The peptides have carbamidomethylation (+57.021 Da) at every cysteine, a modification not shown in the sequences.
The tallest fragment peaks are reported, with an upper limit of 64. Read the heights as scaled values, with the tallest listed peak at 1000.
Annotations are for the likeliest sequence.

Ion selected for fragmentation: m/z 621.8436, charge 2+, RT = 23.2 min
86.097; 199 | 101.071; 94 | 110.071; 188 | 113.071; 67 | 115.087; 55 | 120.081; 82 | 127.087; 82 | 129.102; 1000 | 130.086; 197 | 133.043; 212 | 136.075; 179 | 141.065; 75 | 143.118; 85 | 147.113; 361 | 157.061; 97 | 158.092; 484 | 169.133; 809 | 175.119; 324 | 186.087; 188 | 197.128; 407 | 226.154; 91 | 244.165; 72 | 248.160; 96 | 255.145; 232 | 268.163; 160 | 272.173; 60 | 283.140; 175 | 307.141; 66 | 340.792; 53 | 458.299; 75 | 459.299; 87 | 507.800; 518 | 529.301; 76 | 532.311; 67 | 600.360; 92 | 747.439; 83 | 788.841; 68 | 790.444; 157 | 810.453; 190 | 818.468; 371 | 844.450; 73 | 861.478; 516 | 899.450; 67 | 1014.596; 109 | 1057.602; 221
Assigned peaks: {"y1-H2O": 129.102, "y8": 861.478, "a2": 158.092, "y1": 147.113, "a3": 255.145, "y10": 1057.602, "y1-NH3": 130.086, "b2": 186.087, "b3": 283.140, "APV internal": 268.163, "y7": 790.444, "Q immonium": 101.071, "y10^2": 529.301, "y8-NH3": 844.450, "y5": 532.311}
Rank 1: NAPVASK(carb)SQAVK, 0.85
Monoisotopic mass: 1241.6728 Da
Precursor error: -0.1 ppm
Share of listed intensity explained: 45%
Observed mass: 1241.673 Da
Residues whose order the peaks leave open: N1-A2, S6-K7, S8-V11

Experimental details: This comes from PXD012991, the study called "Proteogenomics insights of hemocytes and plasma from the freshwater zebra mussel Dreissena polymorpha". The sample was obtained from Dreissena polymorpha. The enzyme used for digestion was trypsin. Instrument: Q Exactive.